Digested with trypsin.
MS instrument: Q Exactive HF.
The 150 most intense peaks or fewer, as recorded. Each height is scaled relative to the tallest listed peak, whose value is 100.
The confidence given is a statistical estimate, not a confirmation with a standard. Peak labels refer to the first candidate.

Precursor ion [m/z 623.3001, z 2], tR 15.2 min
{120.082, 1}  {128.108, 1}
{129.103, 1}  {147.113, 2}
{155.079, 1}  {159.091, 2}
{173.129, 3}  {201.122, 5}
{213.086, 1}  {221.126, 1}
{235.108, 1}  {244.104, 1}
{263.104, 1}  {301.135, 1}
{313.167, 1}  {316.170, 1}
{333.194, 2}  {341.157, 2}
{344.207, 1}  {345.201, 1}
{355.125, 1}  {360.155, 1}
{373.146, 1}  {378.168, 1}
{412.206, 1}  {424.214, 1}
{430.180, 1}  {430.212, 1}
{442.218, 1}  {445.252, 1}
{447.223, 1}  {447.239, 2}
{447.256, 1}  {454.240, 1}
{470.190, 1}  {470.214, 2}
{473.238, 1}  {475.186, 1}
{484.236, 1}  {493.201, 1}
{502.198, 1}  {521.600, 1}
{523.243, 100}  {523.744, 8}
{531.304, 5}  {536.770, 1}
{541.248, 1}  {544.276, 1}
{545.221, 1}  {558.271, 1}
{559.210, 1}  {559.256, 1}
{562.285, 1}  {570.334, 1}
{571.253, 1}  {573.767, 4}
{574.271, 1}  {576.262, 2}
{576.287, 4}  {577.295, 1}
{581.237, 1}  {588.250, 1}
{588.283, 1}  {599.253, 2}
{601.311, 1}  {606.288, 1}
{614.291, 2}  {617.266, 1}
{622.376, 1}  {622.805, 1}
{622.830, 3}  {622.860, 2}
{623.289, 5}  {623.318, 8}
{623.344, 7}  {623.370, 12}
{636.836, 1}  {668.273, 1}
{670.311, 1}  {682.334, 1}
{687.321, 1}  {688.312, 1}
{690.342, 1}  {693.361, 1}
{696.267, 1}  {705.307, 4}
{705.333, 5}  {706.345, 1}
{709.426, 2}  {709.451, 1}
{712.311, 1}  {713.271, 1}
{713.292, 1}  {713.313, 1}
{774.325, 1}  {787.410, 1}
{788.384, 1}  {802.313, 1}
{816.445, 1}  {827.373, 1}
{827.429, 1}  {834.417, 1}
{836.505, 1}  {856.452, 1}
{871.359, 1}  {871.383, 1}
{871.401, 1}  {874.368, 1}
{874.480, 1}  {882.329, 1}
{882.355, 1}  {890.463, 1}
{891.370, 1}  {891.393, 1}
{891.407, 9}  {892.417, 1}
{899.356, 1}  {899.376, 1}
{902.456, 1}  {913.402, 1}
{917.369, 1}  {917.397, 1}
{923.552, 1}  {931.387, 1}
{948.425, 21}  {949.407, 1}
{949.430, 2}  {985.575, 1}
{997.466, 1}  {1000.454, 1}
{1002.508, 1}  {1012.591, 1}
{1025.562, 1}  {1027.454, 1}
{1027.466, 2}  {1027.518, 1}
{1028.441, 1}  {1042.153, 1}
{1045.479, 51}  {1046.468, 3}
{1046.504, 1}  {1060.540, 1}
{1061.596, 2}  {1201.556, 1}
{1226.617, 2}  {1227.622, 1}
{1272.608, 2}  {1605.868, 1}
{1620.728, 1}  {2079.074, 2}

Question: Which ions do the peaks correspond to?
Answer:
147.113: y1+ +K
333.194: y2+ +W
447.239: y3+ +N
576.287: y4+ +E
705.333: y5+ +E
891.407: y6+ +W
948.425: y7+ +G
1045.479: y8+ +P
523.243: y8++
573.767: y9++ +T
201.122: b2+ +VT
670.311: b6+
913.402: b8+ +EN
129.103: y1-H2O+
316.170: y2-NH3+
430.212: y3-NH3+
558.271: y4-H2O+
559.256: y4-NH3+
687.321: y5-H2O+
874.368: y6-NH3+
931.387: y7-NH3+
1027.466: y8-H2O+
1028.441: y8-NH3+
173.129: a2+
614.291: p-H2O++
502.198: int. GWEE
599.253: int. PGWEE
713.292: int. PGWEEN
159.091: Imm-W
523.744: y8++ M+1
574.271: y9++ M+1
577.295: y4+ M+1
892.417: y6+ M+1
949.430: y7+ M+1

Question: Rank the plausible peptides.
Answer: VTPGWEENWK
Assignment confidence: almost certain

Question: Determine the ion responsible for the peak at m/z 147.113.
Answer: The ion at m/z 147.113 is y1+, corresponding to the last residue (K), charge 1+.

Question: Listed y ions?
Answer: y1, y2, y3, y4, y5, y6, y7, y8 and y9.